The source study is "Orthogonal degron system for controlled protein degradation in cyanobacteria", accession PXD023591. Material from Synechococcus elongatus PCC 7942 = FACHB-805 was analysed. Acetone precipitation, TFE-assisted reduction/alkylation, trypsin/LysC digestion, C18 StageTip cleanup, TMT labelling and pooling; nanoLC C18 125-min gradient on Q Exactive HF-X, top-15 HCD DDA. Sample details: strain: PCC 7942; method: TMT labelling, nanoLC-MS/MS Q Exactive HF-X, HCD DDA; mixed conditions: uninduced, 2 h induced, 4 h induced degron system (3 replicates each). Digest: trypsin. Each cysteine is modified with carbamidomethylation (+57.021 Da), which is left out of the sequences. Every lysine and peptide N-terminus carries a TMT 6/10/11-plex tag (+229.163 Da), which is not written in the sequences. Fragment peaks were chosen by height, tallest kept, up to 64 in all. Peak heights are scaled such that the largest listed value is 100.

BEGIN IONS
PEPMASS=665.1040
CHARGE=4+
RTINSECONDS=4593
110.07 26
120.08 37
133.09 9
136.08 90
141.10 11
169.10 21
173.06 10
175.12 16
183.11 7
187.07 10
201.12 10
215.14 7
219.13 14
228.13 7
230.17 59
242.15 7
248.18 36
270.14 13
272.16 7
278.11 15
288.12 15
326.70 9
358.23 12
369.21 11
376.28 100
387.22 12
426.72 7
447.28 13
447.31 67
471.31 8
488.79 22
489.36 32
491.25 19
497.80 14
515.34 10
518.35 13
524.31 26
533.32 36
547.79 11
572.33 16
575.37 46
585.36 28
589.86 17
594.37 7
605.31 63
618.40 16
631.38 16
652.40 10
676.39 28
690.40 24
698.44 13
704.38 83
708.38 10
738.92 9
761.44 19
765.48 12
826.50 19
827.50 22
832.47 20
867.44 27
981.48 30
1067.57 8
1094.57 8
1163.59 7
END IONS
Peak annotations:
376.28: y1
447.31: y2
518.35: y3
575.37: y4
690.40: y5
761.44: y6
832.47: y7
605.31: b4
704.38: b5
867.44: b6
981.48: b7
1094.57: b8
1163.59: b9-18
676.39: a5
173.06: int(DG)
183.11: int(LS-18)
187.07: int(GE)
201.12: int(LS)
215.14: int(LT)
228.13: int(NL)
272.16: int(LTG)
278.11: int(YN)
288.12: int(TGE)
136.08: imm. Y
230.17: tag ion
Best hit: SSSNVYNLSLTGEMIAADGAAK
Chance of being right: 99%
Could also be: none
Mods: only the fixed ones | Calculated monoisotopic mass: 2656.3784 Da | Error: +3.2 ppm | Matched intensity: 55% | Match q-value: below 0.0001 | From protein: Iron deficiency-induced protein A (idiA, Q31L64) | Protein positions: 177-198 | Order not fixed by the main ion series: S1-N4, S9-I15
Apparently also in the isolation window: QLNLQVGDEFEIK (3+), giving b2 471.31, y2 489.36, b3 585.36, y3 618.40, b4 698.44, b5 826.50